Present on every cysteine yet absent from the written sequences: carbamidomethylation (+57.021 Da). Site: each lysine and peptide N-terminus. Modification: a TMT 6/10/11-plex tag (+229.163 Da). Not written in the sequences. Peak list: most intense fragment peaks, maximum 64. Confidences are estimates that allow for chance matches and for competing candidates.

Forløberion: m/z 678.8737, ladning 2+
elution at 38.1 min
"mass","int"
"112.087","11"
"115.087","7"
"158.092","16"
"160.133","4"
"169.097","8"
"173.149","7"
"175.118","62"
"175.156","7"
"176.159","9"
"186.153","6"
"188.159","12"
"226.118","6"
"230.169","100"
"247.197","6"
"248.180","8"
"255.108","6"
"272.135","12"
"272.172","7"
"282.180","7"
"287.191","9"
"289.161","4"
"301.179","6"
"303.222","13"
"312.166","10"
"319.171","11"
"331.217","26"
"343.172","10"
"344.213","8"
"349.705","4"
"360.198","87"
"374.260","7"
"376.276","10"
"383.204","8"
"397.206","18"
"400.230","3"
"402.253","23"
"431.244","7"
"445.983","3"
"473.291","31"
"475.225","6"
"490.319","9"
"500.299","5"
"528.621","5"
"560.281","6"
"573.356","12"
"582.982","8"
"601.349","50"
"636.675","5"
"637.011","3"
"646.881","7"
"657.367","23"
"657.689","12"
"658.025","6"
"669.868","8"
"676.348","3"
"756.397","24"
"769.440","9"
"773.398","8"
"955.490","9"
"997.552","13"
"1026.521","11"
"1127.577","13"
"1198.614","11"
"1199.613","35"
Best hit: TAAQPALDANR
Confidence: almost certain, 99%
Runners-up: none found
Elemental formula: C54[13C]4H98N17[15N]O19
Theoretical neutral mass: 1355.7360 Da
Precursor mass error: -2.3 ppm
Matched intensity: 65%
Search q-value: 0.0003
Protein match: BRCA1-A complex subunit RAP80 (Uimc1, Q5U5Q9)
Protein positions: 557-567
Species: Mus musculus
Marked peaks: 230.169 (cleaved tag), 360.198 (y3), 175.118 (y1), 601.349 (b4), 473.291 (b3), 331.217 (b1), 756.397 (y7), 402.253 (b2), 397.206 (internal-PALD), 158.092 (y1-17), 997.552 (b8), 303.222 (a1), 573.356 (a4), 272.135 (y2-17), 112.087 (immonium R-17), 1026.521 (y10), 343.172 (y3-17), 955.490 (y9), 769.440 (b6), 669.868 (precursor-18^2), 169.097 (internal-PA), 374.260 (a2), 282.180 (internal-PAL), 475.225 (y4), 226.118 (internal-QP), 289.161 (y2)

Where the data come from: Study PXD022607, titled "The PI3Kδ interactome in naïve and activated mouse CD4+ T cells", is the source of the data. The sample analysed here came from Mus musculus. The sample: material: CD4+ T cell blasts; extract: streptavidin affinity purification; mixed: p110δ-AviTag vs control pull-down, unstimulated vs TCR-stimulated. The digestion used trypsin. Instrument = Q Exactive Plus; fragmentation = HCD.